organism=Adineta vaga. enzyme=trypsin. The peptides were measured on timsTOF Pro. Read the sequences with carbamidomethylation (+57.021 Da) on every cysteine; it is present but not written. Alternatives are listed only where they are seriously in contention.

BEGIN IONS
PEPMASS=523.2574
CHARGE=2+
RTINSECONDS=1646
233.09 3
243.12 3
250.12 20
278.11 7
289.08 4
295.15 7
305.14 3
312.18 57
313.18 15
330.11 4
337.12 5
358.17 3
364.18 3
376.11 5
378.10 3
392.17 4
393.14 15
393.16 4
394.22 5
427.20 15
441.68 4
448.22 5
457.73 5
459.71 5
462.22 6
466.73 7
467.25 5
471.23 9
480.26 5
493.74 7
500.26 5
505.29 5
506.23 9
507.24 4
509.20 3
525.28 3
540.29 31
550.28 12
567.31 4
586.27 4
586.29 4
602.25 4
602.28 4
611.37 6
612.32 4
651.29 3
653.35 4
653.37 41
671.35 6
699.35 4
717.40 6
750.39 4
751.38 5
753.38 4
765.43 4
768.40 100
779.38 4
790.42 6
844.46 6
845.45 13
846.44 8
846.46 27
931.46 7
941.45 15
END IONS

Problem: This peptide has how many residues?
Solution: Length: 8 residues.

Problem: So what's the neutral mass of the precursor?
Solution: (m/z − 1.00728) × 2 = 1044.500 Da.

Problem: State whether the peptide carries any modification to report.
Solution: Nope.

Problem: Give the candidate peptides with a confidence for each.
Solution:
1. NYDILDHR - confident

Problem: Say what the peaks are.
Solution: a2 (250.12); b2 (278.11); y2-NH3 (295.15); y2 (312.18); b3-NH3 (376.11); b3 (393.14); y3 (427.20); b4 (506.23); y4 (540.29); b5-NH3 (602.28); y5 (653.37); y6-H2O (750.39); y6 (768.40); y7 (931.46)

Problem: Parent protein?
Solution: AAA+ ATPase domain-containing protein (EDS130_LOCUS8074, A0A813XL64, Adineta ricciae), residues 553 to 560 (not unique: other genes encoding it, 3).

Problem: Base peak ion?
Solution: m/z 768.40 is labelled y6, which refers to the last 6 residues (DILDHR), charge 1+.

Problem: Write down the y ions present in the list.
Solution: y2, y3, y4, y5, y6 and y7.